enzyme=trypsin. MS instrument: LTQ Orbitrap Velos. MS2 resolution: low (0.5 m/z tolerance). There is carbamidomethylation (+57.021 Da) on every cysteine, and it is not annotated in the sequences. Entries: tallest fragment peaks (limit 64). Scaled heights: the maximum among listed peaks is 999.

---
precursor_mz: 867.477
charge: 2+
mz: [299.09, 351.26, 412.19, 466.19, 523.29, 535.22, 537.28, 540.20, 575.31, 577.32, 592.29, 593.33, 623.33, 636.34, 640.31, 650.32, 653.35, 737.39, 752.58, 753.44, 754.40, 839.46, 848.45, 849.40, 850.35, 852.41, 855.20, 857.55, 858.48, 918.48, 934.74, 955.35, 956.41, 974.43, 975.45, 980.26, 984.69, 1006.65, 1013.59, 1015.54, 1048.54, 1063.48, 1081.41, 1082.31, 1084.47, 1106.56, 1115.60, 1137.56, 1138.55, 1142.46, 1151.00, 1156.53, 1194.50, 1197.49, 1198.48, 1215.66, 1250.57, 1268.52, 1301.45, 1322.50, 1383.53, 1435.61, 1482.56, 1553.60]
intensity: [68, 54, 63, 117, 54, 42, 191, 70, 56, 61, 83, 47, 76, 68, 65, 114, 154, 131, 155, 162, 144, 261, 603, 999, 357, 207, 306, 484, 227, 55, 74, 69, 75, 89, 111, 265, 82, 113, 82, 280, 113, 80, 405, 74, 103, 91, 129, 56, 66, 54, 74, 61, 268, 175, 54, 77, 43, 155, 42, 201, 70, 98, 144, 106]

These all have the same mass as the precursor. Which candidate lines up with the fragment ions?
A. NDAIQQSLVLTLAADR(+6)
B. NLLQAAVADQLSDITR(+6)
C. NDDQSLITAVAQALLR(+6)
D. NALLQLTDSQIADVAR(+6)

Chosen: D (NALLQLTDSQIADVAR(+6)). Series b and y, matched ions: 3 for A, 5 for B, 2 for C and 21 for D.

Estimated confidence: confident, 99%
Explained peaks:
ion	m/z
y10	1081.41
y11	1194.50
y9	980.26
b8-NH3	852.41
y12	1322.50
y5	537.28
b11	1197.49
b12	1268.52
b6	653.35
b14	1482.56
b7-NH3	737.39
y4	466.19
y6	650.32
b15	1553.60
b10	1084.47
y13	1435.61
y10-H2O	1063.48
b9	956.41
y10 iso1	1082.31
b5	540.20
b13	1383.53
b6-NH3	636.34
b3	299.09
b4	412.19
b11 iso1	1198.48
y3	351.26
b5-NH3	523.29
b12-H2O	1250.57